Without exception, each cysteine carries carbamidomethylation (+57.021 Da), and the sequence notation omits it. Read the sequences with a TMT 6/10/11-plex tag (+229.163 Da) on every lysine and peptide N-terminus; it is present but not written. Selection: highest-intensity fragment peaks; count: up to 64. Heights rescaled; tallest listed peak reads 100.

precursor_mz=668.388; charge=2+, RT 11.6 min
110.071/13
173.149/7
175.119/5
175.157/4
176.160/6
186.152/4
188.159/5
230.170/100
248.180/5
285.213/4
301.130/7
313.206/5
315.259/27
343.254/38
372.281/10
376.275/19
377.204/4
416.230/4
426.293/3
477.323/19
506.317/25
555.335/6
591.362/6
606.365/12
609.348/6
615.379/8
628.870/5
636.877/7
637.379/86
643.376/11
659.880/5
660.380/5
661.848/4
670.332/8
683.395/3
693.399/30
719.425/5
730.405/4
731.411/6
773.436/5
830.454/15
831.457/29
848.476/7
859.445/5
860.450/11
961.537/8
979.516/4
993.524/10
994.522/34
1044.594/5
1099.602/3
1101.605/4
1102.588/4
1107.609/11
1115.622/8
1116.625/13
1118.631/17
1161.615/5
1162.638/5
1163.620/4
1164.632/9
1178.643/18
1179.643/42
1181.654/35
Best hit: IYHSETK
Estimated confidence: almost certain
Mods: only the fixed ones; Chemical formula: C55[13C]8H100N12[15N]2O17; Calculated monoisotopic mass: 1334.7600 Da; Intensity explained: 43%; Backbone bonds with an ion: 6 of 6; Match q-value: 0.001; Taxon: Homo sapiens; Observed mass: 1334.761 Da; Specificity: one end was not made by the enzyme; Stretches of unproven order: none
Matched peaks:
110.071/13 immonium H
173.149/7 n/a
175.119/5 n/a
175.157/4 n/a
176.160/6 n/a
186.152/4 n/a
188.159/5 n/a
230.170/100 cleaved tag
248.180/5 n/a
285.213/4 n/a
301.130/7 n/a
313.206/5 n/a
315.259/27 a1
343.254/38 b1
372.281/10 n/a
376.275/19 y1
377.204/4 n/a
416.230/4 n/a
426.293/3 n/a
477.323/19 y2
506.317/25 b2
555.335/6 n/a
591.362/6 n/a
606.365/12 y3
609.348/6 n/a
615.379/8 a3
628.870/5 n/a
636.877/7 n/a
637.379/86 n/a
643.376/11 b3
659.880/5 n/a
660.380/5 n/a
661.848/4 n/a
670.332/8 n/a
683.395/3 n/a
693.399/30 y4
719.425/5 n/a
730.405/4 b4
731.411/6 n/a
773.436/5 n/a
830.454/15 y5
831.457/29 a5
848.476/7 n/a
859.445/5 b5
860.450/11 n/a
961.537/8 n/a
979.516/4 n/a
993.524/10 y6
994.522/34 n/a
1044.594/5 n/a
1099.602/3 n/a
1101.605/4 n/a
1102.588/4 n/a
1107.609/11 n/a
1115.622/8 n/a
1116.625/13 n/a
1118.631/17 n/a
1161.615/5 n/a
1162.638/5 n/a
1163.620/4 n/a
1164.632/9 n/a
1178.643/18 n/a
1179.643/42 n/a
1181.654/35 n/a

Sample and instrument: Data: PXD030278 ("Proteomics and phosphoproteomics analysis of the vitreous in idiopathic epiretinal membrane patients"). The sample is from Homo sapiens. Recorded for this sample: material: vitreous humor. Protease used: trypsin. Run on Orbitrap Exploris 480, fragmented with HCD.